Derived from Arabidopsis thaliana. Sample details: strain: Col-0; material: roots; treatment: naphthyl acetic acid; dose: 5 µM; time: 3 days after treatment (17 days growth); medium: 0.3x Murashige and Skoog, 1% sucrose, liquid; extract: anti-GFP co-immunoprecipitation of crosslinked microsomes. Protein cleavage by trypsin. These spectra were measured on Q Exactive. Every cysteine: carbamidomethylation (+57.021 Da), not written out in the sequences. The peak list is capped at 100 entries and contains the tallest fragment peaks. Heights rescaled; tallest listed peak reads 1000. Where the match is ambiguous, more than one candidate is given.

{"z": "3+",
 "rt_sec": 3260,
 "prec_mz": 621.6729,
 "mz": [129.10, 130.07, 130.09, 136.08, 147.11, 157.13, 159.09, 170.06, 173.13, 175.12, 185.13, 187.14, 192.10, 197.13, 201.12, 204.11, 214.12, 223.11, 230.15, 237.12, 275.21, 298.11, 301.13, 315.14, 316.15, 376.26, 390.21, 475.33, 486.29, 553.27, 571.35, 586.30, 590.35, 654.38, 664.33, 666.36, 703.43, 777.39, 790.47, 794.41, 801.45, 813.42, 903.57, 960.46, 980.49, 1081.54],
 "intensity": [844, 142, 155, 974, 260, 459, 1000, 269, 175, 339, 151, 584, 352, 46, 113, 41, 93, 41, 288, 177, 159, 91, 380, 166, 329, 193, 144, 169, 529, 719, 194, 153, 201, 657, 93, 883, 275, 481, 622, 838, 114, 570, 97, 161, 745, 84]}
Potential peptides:
* AIYHTLNM[Oxidation]LSLDVTKK - 99%
PTMs: oxidation on M8 | Chemical formula: C83H139N21O25S | Share of listed intensity explained: 37% | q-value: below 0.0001
Peaks accounted for: y1 +K at 147.11, y2 +K at 275.21, y3 +T at 376.26, y4 +V at 475.33, y5 +D at 590.35, y6 +L at 703.43, y7 +S at 790.47, b2 +AI at 185.13, b5 +YHT at 586.30, b7 +LN at 813.42, b8 +M[Oxidation] at 960.46, y1-H2O at 129.10, y1-NH3 at 130.09, a2 at 157.13, internal-SLD at 316.15, Imm-Y at 136.08